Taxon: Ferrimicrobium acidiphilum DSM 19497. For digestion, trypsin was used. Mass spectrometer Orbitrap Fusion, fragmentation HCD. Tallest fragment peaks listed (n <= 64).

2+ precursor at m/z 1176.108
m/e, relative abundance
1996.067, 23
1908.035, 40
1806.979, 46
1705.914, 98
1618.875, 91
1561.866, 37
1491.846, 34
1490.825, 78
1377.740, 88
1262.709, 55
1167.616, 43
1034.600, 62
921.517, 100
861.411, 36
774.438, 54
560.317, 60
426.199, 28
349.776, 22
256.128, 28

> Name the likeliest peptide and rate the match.
PASTSTTSGALDEVLFTLGQSLR
Estimated probability: 0.98

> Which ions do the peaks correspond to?
y8 = 921.52 | y16 = 1705.91 | y15 = 1618.88 | y12 = 1377.74 | y13 = 1490.83 | y9 = 1034.60 | y5 = 560.32 | y11 = 1262.71 | y7 = 774.44 | y17 = 1806.98 | precursor-NH3++ = 1167.62 | y18 = 1908.04 | y14 = 1561.87 | b10 = 861.41 | b5-H2O = 426.20 | b3 = 256.13

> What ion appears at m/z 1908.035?
m/z 1908.035 corresponds to y18, i.e. the last 18 residues (TTSGALDEVLFTLGQSLR), charge 1+.